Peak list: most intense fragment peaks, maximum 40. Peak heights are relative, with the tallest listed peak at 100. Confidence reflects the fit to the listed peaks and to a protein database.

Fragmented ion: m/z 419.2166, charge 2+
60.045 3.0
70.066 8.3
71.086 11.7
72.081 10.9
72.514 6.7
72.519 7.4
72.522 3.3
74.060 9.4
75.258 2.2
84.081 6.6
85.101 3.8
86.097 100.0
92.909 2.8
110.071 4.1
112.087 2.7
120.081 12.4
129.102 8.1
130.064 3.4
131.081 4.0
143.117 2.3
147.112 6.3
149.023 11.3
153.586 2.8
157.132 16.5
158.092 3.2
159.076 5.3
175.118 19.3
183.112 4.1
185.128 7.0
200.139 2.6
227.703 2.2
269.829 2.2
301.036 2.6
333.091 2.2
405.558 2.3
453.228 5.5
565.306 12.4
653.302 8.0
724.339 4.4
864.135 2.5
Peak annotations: immonium L/I at 86.097, immonium R-NH3 at 112.087, immonium F at 120.081, a2 at 157.132, y1-NH3 at 158.092, y1 at 175.118, b2 at 185.128, y3 at 453.228, y5 at 653.302, y6 at 724.339
Putative peptide: LAAEFMR
Posterior probability: 0.95
Alternative assignments: none
Molecular formula: C37H60N10O10S
Calculated mass: 836.4215 Da
Precursor mass error: -3.4 ppm
Backbone bonds with an ion: 4 of 6
Protein match: Phosphate ABC transporter, periplasmic phosphate-binding protein (pstS, A0A0K2GC49)
Taxon: Nitrospira moscoviensis
Neutral mass: 836.419 Da
Residues the ladder does not order: A3-E4, F5-M6

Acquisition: The biological source of the sample is Nitrospira moscoviensis. Conditions of this sample: run type: fraction series; strain: M-1; genome: NZ_CP011801.1; material: cells; medium: NOB mineral salts medium with nitrite; setting: membrane bioreactor, steady state; extract: soluble protein fraction, high pH reversed-phase fractionated; fraction: high pH fraction 5. Digest: trypsin. Instrument for these spectra: Q Exactive.